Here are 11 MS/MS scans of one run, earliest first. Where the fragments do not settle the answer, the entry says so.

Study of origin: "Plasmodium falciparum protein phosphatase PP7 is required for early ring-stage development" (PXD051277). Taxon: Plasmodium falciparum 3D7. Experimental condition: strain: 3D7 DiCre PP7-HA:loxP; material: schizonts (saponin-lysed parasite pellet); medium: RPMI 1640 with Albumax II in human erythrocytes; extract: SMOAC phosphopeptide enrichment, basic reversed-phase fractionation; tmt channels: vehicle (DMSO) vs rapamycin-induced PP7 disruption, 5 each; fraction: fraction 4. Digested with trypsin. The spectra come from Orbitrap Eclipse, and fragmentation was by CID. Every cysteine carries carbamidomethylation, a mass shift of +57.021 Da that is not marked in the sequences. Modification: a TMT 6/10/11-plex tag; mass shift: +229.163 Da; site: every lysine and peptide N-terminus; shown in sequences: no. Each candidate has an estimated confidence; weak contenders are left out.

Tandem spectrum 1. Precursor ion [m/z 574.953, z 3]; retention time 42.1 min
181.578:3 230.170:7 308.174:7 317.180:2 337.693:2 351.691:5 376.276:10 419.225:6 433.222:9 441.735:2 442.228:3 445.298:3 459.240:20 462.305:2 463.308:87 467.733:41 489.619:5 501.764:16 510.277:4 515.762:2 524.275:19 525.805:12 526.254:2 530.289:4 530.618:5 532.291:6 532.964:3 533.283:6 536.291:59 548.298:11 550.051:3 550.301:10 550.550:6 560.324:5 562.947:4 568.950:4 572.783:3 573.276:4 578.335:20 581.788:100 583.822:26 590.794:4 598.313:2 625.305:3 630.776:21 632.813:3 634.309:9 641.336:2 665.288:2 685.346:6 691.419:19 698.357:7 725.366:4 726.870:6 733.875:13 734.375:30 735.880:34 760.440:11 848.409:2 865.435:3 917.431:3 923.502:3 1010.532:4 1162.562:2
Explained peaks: 230.170 -> tag ion, 308.174 -> b(3)^2+, 351.691 -> b(4)^2+, 376.276 -> y(1), 433.222 -> b(5)^2+, 445.298 -> y(2)-H2O, 459.240 -> b(2), 463.308 -> y(2), 467.733 -> b(6)-H3PO4^2+, 524.275 -> b(7)-H3PO4^2+, 560.324 -> y(3)-H2O, 568.950 -> prec-H2O^3+, 578.335 -> y(3), 581.788 -> b(8)-H3PO4^2+, 583.822 -> y(8)-H3PO4^2+, 598.313 -> b(3)-NH3, 625.305 -> b(9)-H3PO4^2+, 630.776 -> b(8)^2+, 632.813 -> y(8)^2+, 641.336 -> y(9)-H3PO4^2+, 665.288 -> b(9)-H2O^2+, 685.346 -> b(4)-NH3, 691.419 -> y(4), 760.440 -> y(5)-H3PO4, 848.409 -> b(5)-NH3, 865.435 -> b(5), 923.502 -> y(6)-H3PO4, 1010.532 -> y(7)-H3PO4, 1162.562 -> b(8)-H3PO4
Suggested sequence: NDRSYS(+79.97)LDSK
Est. probability: 99%
Modified residues: phosphorylation on S6; Organism: Plasmodium falciparum; Order taken from the database: N1-D2

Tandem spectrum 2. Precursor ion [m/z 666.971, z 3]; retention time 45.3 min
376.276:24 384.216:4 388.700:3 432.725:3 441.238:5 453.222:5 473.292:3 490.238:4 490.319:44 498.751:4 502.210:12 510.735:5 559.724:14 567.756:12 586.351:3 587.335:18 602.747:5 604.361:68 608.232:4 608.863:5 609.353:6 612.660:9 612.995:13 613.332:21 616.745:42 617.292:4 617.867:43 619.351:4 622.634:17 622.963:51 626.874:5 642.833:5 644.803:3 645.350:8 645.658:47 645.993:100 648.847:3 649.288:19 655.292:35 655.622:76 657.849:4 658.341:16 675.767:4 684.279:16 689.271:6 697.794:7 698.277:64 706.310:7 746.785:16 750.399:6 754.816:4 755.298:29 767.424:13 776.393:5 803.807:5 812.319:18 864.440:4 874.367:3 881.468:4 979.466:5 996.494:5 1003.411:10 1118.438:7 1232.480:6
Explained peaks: 376.276 -> y(1), 384.216 -> y(4)^2+, 388.700 -> b(4)-H3PO4^2+, 432.725 -> y(5)-NH3^2+, 441.238 -> y(5)^2+, 453.222 -> b(5)-H3PO4^2+, 473.292 -> y(2)-NH3, 490.238 -> y(6)-NH3^2+, 490.319 -> y(2), 498.751 -> y(6)^2+, 502.210 -> b(5)^2+, 510.735 -> b(6)-H3PO4^2+, 559.724 -> b(6)^2+, 567.756 -> b(7)-H3PO4^2+, 586.351 -> y(3)-H2O, 587.335 -> y(3)-NH3, 604.361 -> y(3), 608.232 -> b(7)-NH3^2+, 613.332 -> b(3)-H3PO4, 616.745 -> b(7)^2+, 644.803 -> y(8)^2+, 649.288 -> b(8)-H3PO4^2+, 689.271 -> b(8)-H2O^2+, 698.277 -> b(8)^2+, 706.310 -> b(9)-H3PO4^2+, 746.785 -> b(9)-NH3^2+, 750.399 -> y(4)-NH3, 755.298 -> b(9)^2+, 767.424 -> y(4), 776.393 -> b(4)-H3PO4, 803.807 -> b(10)-NH3^2+, 812.319 -> b(10)^2+, 864.440 -> y(5)-NH3, 874.367 -> b(4), 881.468 -> y(5), 979.466 -> y(6)-NH3, 996.494 -> y(6), 1003.411 -> b(5), 1118.438 -> b(6), 1232.480 -> b(7)
Suggested sequence: HYT(+79.97)YEDNYNNK
Est. probability: 99%
Modified residues: phosphorylation on T3; Organism: Plasmodium falciparum; Order taken from the database: H1-T3

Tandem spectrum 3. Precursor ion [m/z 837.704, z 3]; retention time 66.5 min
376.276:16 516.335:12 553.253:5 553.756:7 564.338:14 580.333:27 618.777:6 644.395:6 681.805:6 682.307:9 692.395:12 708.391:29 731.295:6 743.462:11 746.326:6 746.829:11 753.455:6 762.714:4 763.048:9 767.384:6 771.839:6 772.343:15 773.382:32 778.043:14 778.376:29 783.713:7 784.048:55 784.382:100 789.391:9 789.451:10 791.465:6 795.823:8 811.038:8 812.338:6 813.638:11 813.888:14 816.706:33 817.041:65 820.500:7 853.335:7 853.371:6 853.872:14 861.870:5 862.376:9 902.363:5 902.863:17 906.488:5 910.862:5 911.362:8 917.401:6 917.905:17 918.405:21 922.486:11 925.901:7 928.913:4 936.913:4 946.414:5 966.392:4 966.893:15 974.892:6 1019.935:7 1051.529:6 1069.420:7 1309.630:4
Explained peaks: 376.276 -> y(1), 516.335 -> y(3)-CH4SO, 553.253 -> b(7)-H3PO4^2+, 553.756 -> b(7)-H3PO4^2+ isotope, 580.333 -> y(3), 644.395 -> y(4)-CH4SO, 681.805 -> b(9)-H3PO4^2+, 682.307 -> b(9)-H3PO4^2+ isotope, 708.391 -> y(4), 743.462 -> y(5)-CH4SO, 746.326 -> b(10)-H3PO4^2+, 853.371 -> b(12)-H3PO4^2+, 902.363 -> b(12)^2+, 917.401 -> b(13)-H3PO4^2+, 922.486 -> y(6), 966.392 -> b(13)^2+, 1051.529 -> y(7)
Suggested sequence: M(+15.99)LS(+79.97)YHMDEQEDVQGM(+15.99)K
Est. probability: 55%
Not ruled out: MLS(+79.97)YHM(+15.99)DEQEDVQGM(+15.99)K (35%)
Organism: Plasmodium falciparum

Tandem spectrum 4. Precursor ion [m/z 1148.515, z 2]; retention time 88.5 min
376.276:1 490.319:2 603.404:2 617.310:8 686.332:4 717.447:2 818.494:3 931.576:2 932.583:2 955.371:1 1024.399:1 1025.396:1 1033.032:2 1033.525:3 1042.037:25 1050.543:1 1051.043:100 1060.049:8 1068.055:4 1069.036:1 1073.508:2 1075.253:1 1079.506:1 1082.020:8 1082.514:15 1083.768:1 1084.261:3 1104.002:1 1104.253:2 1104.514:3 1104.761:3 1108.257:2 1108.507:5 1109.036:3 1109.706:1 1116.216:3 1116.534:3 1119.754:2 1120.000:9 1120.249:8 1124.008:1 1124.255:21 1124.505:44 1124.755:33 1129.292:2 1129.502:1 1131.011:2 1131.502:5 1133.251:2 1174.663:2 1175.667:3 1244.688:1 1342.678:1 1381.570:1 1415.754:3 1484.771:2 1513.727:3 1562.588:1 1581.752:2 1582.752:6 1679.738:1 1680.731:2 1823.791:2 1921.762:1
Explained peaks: 376.276 -> y(1), 490.319 -> y(2), 603.404 -> y(3), 617.310 -> b(4), 686.332 -> b(5)-H3PO4, 717.447 -> y(4), 818.494 -> y(5), 931.576 -> y(6), 932.583 -> y(6) isotope, 955.371 -> b(7), 1024.399 -> b(8)-H3PO4, 1025.396 -> b(8)-H3PO4 isotope, 1174.663 -> y(8), 1175.667 -> y(8) isotope, 1581.752 -> y(12)-H3PO4, 1679.738 -> y(12), 1680.731 -> y(12) isotope
Suggested sequence: ASNDS(+79.97)GNS(+79.97)NELTNLNK
Est. probability: 90%
Modified residues: phosphorylation on S5 and phosphorylation on S8; Organism: Plasmodium falciparum; Order taken from the database: A1-D4, S5-N7, N9-E10

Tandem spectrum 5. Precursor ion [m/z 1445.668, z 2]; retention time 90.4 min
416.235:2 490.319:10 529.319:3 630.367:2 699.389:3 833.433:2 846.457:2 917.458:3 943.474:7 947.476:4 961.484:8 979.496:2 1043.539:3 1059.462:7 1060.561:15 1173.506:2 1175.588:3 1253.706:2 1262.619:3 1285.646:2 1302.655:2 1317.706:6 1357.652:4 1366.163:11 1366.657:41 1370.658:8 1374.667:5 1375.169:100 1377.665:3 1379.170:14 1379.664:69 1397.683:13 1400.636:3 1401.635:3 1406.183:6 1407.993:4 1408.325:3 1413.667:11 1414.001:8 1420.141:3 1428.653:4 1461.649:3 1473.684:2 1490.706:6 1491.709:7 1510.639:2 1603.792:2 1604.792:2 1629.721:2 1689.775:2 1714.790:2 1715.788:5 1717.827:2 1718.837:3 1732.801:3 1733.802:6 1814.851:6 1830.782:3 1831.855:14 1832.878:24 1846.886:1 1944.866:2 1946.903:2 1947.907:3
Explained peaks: 416.235 -> b(2), 490.319 -> y(2), 529.319 -> b(3), 630.367 -> b(4), 699.389 -> b(5)-H3PO4, 833.433 -> y(5), 846.457 -> b(6)-H3PO4, 947.476 -> y(6), 961.484 -> b(7)-H3PO4, 1043.539 -> y(7)-NH3, 1059.462 -> b(7), 1060.561 -> y(7), 1173.506 -> b(8), 1175.588 -> y(8), 1262.619 -> y(9), 1302.655 -> b(10)-H3PO4, 1400.636 -> b(10), 1401.635 -> b(10) isotope, 1473.684 -> y(11)-NH3, 1490.706 -> y(11), 1491.709 -> y(11) isotope, 1603.792 -> y(12), 1604.792 -> y(12) isotope, 1717.827 -> y(13), 1718.837 -> y(13) isotope, 1732.801 -> b(14)-H3PO4, 1733.802 -> b(14)-H3PO4 isotope, 1814.851 -> y(14)-NH3, 1830.782 -> b(14), 1946.903 -> y(15), 1947.907 -> y(15) isotope
Suggested sequence: GEITS(+79.97)FDNNINNSDLNNNDNK
Est. probability: 95%
Modified residues: phosphorylation on S5; Organism: Plasmodium falciparum; Order taken from the database: G1-E2, S5-F6, N17-D19, N20-K21

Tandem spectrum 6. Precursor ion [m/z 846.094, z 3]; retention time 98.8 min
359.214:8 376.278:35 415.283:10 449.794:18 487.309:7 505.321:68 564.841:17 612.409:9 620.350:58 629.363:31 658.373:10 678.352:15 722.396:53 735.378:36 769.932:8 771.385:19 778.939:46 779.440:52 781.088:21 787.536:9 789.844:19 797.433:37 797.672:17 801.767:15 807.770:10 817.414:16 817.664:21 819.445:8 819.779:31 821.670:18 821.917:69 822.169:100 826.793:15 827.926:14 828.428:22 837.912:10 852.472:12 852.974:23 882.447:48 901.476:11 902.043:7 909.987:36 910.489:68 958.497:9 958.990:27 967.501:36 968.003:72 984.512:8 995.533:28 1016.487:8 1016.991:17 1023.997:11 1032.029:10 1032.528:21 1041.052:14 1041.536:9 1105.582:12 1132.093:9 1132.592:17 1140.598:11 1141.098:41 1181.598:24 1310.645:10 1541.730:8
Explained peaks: 359.214 -> b(1), 376.278 -> y(1), 415.283 -> b(3)^2+, 449.794 -> b(4)-H3PO4^2+, 487.309 -> y(2)-H2O, 505.321 -> y(2), 564.841 -> b(6)-H3PO4^2+, 620.350 -> y(3), 629.363 -> b(7)-H3PO4^2+, 678.352 -> b(7)^2+, 722.396 -> b(9)-H3PO4^2+, 735.378 -> y(4), 771.385 -> b(9)^2+, 778.939 -> b(10)-H3PO4^2+, 779.440 -> b(10)-H3PO4^2+ isotope, 827.926 -> b(10)^2+, 828.428 -> b(10)^2+ isotope, 852.472 -> b(11)-H3PO4^2+, 852.974 -> b(11)-H3PO4^2+ isotope, 882.447 -> y(5), 909.987 -> b(12)-H3PO4^2+, 910.489 -> b(12)-H3PO4^2+ isotope, 967.501 -> b(13)-H3PO4^2+, 968.003 -> b(13)-H3PO4^2+ isotope, 995.533 -> y(6), 1016.487 -> b(13)^2+, 1016.991 -> b(13)^2+ isotope, 1023.997 -> y(13)-H2O^2+, 1032.029 -> b(14)-H3PO4^2+, 1032.528 -> b(14)-H3PO4^2+ isotope, 1181.598 -> y(8), 1310.645 -> y(9)
Suggested sequence: ELKS(+79.97)TEEGELFDDEK
Est. probability: 95%
Modified residues: phosphorylation on S4; Organism: Plasmodium falciparum; Order taken from the database: L2-K3, S4-E6, G8-E9

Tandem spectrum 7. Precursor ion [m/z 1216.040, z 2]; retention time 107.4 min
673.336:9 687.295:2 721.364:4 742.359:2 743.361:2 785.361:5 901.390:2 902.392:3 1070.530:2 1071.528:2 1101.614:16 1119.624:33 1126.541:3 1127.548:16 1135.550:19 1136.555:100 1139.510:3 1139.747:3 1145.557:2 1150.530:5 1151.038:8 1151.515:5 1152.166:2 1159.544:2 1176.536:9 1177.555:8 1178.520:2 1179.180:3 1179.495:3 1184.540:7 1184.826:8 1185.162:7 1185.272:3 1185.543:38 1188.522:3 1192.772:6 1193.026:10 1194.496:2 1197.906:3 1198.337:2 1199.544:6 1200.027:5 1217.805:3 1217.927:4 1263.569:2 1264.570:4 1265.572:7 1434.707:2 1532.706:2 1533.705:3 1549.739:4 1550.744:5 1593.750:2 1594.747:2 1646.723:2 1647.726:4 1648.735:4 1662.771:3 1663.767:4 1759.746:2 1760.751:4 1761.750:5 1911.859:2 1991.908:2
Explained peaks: 673.336 -> b(4), 721.364 -> y(6)-CH4SO, 742.359 -> b(5)-H3PO4, 785.361 -> y(6), 1070.530 -> b(8)-H3PO4, 1071.528 -> b(8)-H3PO4 isotope, 1176.536 -> y(9), 1263.569 -> y(10), 1646.723 -> b(12), 1647.726 -> b(12) isotope, 1648.735 -> b(12) 2nd isotope
Suggested sequence: DVNDS(+79.97)NTISYIDVYSM(+15.99)NR
Est. probability: 75%
Not ruled out: DVNDSNT(+79.97)ISYIDVYSM(+15.99)NR (15%)
Organism: Plasmodium falciparum

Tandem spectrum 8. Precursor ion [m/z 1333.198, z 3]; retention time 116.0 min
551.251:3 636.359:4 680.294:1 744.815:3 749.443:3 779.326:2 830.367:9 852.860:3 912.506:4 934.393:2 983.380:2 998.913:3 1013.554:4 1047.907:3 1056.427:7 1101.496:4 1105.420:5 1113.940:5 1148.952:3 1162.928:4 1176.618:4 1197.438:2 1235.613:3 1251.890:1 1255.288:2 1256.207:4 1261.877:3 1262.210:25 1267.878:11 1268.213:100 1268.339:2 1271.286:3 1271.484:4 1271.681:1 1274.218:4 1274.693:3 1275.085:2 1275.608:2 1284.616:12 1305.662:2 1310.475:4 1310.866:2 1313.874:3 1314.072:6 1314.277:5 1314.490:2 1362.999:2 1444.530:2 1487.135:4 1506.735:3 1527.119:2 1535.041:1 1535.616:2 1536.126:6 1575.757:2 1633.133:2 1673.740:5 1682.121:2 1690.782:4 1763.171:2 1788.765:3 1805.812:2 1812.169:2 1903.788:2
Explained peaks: 551.251 -> b(7)^2+, 636.359 -> y(3), 680.294 -> b(9)^2+, 744.815 -> b(10)^2+, 749.443 -> y(4), 779.326 -> b(11)-H3PO4^2+, 830.367 -> b(5), 852.860 -> b(12)-H3PO4^2+, 912.506 -> y(5), 934.393 -> b(13)-H3PO4^2+, 983.380 -> b(13)^2+, 998.913 -> b(14)-H3PO4^2+, 1013.554 -> y(6), 1047.907 -> b(14)^2+, 1056.427 -> b(15)-H3PO4^2+, 1101.496 -> b(7), 1105.420 -> b(15)^2+, 1113.940 -> b(16)-H3PO4^2+, 1162.928 -> b(16)^2+, 1176.618 -> y(7), 1197.438 -> b(17)-H3PO4^2+, 1305.662 -> y(8), 1506.735 -> y(10), 1535.041 -> b(22)-NH3^2+, 1535.616 -> y(22)-H3PO4^2+, 1536.126 -> y(22)-H3PO4^2+ isotope, 1575.757 -> y(11)-H3PO4, 1633.133 -> y(23)-H2O^2+, 1673.740 -> y(11), 1690.782 -> y(12)-H3PO4, 1788.765 -> y(12), 1805.812 -> y(13)-H3PO4, 1903.788 -> y(13)
Suggested sequence: NCPNDRDEEES(+79.97)FYEDDS(+79.97)SNEYTYIMEK
Est. probability: 95%
Modified residues: phosphorylation on S11 and phosphorylation on S17; Organism: Plasmodium falciparum; Order taken from the database: N1-D5, R6-D7, S11-Y13, S18-N19, M25-K27

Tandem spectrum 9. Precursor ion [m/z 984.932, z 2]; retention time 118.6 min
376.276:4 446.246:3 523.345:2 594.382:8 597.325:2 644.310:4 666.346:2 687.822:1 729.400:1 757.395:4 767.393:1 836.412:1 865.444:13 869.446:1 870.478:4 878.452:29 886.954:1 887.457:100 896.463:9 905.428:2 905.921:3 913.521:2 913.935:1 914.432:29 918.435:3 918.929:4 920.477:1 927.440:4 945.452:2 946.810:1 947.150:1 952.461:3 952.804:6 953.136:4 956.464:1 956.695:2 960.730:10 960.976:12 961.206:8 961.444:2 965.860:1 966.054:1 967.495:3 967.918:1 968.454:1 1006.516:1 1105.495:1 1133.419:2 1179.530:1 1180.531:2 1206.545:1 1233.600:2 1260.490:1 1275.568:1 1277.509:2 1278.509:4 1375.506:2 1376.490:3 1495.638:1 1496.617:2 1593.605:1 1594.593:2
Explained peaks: 376.276 -> y(1), 523.345 -> y(2), 594.382 -> y(3), 597.325 -> b(3), 666.346 -> b(4)-H3PO4, 767.393 -> b(5)-H3PO4, 920.477 -> y(6)-NH3, 1006.516 -> y(7)-H3PO4, 1277.509 -> b(9)-H3PO4
Suggested sequence: FGYS(+79.97)TS(+79.97)NNDAFK
Est. probability: 70%
Not ruled out: FGYST(+79.97)S(+79.97)NNDAFK (20%)
Organism: Plasmodium falciparum

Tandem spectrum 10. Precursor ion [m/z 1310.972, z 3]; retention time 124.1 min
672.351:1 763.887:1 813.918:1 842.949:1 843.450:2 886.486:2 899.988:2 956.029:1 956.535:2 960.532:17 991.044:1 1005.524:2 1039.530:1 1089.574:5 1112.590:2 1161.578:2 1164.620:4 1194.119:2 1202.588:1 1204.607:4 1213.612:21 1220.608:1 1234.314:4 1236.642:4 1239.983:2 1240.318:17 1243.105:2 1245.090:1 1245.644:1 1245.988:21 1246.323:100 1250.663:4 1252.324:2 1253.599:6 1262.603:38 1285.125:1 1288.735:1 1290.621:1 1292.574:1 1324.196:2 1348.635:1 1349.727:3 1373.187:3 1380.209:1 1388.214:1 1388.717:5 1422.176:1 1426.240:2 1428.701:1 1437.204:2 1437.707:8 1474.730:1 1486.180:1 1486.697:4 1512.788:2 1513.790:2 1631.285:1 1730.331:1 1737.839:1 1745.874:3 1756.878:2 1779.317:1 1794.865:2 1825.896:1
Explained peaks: 672.351 -> b(4), 842.949 -> b(11)-H3PO4^2+, 843.450 -> b(11)-H3PO4^2+ isotope, 886.486 -> b(6), 956.029 -> b(13)-H3PO4^2+, 956.535 -> b(13)-H3PO4^2+ isotope, 960.532 -> y(7), 1039.530 -> b(14)-H3PO4^2+, 1089.574 -> y(8), 1236.642 -> y(9), 1349.727 -> y(10), 1437.204 -> b(20)-H3PO4^2+, 1486.180 -> b(20)^2+, 1512.788 -> y(11), 1513.790 -> y(11) isotope
Suggested sequence: DNNVTIKS(+79.97)NEELLS(+79.97)NEYLFEPSTNNAK
Est. probability: 85%
Modified residues: phosphorylation on S8 and phosphorylation on S14; Organism: Plasmodium falciparum; Order taken from the database: D1-V4, T5-I6, K7-E16, P21-K27

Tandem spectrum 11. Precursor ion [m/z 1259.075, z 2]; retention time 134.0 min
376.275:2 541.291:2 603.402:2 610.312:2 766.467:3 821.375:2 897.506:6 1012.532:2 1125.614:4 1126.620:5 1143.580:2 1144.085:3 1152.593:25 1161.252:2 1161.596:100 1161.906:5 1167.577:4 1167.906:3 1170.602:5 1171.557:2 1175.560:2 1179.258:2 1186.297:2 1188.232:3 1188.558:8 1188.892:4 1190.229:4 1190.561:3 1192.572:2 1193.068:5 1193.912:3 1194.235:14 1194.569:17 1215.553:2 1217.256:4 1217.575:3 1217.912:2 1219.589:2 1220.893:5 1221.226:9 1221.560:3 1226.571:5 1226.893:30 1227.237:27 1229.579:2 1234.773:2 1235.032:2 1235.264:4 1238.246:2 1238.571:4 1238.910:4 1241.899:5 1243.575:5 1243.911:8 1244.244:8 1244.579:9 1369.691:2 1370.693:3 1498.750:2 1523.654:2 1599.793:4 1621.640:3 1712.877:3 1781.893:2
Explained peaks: 376.275 -> y(1), 541.291 -> b(3)-H3PO4, 603.402 -> y(3), 766.467 -> y(4), 821.375 -> b(5)-H3PO4, 897.506 -> y(5), 1012.532 -> y(6), 1125.614 -> y(7), 1126.620 -> y(7) isotope, 1369.691 -> y(9)
Suggested sequence: QNS(+79.97)S(+79.97)LTQEDLDMYINK
Est. probability: 70%
Not ruled out: QNS(+79.97)SLT(+79.97)QEDLDMYINK (15%)
Organism: Plasmodium falciparum